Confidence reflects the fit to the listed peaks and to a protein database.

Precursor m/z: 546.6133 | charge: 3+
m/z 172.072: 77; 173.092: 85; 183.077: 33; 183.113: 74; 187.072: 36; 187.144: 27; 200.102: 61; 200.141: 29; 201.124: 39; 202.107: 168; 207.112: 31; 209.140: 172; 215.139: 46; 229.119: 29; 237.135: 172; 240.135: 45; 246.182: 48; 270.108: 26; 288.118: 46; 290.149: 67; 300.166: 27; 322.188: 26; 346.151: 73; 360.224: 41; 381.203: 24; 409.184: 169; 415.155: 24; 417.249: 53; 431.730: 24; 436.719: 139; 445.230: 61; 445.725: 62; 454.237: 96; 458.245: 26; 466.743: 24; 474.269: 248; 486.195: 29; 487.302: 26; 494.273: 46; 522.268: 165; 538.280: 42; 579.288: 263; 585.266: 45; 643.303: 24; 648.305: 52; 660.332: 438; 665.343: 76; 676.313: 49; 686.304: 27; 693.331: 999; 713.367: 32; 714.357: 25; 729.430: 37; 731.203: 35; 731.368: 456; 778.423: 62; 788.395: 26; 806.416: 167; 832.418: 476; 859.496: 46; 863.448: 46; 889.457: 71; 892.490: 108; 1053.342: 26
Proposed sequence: HVGDLGNITADAGGNVK (99%)
Chemical formula: C68H112N22O25
Theoretical neutral mass: 1636.8169 Da
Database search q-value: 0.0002
Order taken from the database: H1-V2, G3-D4, D11-A12, V16-K17
Explained peaks: {"y2": 246.18, "y3": 360.22, "y4": 417.25, "y5": 474.27, "y7": 660.33, "y8": 731.37, "y9": 832.42, "b2": 237.14, "b4": 409.18, "b5": 522.27, "b6": 579.29, "b6^2": 290.15, "b7": 693.33, "b8": 806.42, "b9^2": 454.24, "y7-NH3": 643.30, "b7-NH3": 676.31, "b9-H2O": 889.46, "b9-H2O^2": 445.23, "b9-NH3^2": 445.73, "a2": 209.14, "a5": 494.27, "a8": 778.42, "internal-GN": 172.07, "internal-TA": 173.09, "internal-AD": 187.07, "internal-IT-CO": 187.14, "internal-DL-CO": 201.12, "internal-IT": 215.14, "internal-DL": 229.12, "internal-TAD-H2O": 270.11, "internal-TAD": 288.12}

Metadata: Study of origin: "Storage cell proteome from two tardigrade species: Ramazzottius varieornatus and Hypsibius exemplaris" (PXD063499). Organisms in this study: Ramazzottius varieornatus and Hypsibius exemplaris. Recorded for this sample: material: storage cells; treatment: starved 48 h. Digestion protease: trypsin. The peptide ions were fragmented by HCD; the mass spectrometer was Orbitrap Exploris 480.